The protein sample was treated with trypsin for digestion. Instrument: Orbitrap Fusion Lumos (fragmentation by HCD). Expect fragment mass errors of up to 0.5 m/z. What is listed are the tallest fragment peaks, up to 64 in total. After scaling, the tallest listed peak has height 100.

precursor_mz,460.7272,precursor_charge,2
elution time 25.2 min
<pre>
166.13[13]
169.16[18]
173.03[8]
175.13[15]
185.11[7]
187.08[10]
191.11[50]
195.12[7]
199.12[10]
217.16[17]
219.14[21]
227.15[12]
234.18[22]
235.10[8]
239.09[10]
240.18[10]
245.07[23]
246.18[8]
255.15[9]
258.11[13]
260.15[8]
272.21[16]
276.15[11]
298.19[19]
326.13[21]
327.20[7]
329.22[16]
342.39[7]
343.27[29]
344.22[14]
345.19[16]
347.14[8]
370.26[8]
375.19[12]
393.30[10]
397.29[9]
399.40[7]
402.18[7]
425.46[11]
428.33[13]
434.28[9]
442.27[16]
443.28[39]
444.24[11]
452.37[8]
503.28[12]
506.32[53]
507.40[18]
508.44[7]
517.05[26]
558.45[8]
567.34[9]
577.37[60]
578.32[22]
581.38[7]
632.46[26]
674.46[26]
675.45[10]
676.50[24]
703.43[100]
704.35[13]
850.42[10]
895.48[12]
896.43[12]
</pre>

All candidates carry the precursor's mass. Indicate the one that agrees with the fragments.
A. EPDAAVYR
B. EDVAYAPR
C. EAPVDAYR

(B)

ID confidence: 99%
Peak identities:
175.13  y1
272.21  y2
343.27  y3
506.32  y4
577.37  y5
676.50  y6
245.07  b2
344.22  b3
227.15  b2-H2O
326.13  b3-H2O
397.29  b4-H2O
217.16  a2
507.40  y4 isotope